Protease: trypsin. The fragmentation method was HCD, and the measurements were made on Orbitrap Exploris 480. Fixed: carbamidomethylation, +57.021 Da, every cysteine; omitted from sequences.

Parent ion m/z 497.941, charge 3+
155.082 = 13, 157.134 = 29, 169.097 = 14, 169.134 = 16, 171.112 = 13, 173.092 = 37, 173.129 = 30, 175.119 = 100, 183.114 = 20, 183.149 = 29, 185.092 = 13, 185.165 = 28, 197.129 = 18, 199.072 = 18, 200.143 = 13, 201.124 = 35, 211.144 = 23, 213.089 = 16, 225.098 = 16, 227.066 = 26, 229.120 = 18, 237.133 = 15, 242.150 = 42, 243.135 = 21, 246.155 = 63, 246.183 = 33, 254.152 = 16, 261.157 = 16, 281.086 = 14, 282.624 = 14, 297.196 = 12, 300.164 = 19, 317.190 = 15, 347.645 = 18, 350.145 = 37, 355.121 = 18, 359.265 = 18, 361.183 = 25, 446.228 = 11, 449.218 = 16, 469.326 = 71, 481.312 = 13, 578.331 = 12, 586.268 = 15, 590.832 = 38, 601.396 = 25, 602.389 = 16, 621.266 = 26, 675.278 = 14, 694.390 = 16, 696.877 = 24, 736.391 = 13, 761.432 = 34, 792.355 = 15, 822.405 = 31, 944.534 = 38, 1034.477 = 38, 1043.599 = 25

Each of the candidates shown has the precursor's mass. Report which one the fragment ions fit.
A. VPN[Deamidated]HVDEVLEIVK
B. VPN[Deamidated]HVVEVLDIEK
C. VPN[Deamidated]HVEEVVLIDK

Candidate A. Matched b and y ions per candidate: 10 for A, 6 for B and 6 for C.

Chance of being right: 0.98
Assigned peaks:
169.134	a2
197.129	b2
246.183	y2
359.265	y3
449.218	b4
590.832	y10^2
601.396	y5
696.877	y12^2
792.355	b7
944.534	y8
1043.599	y9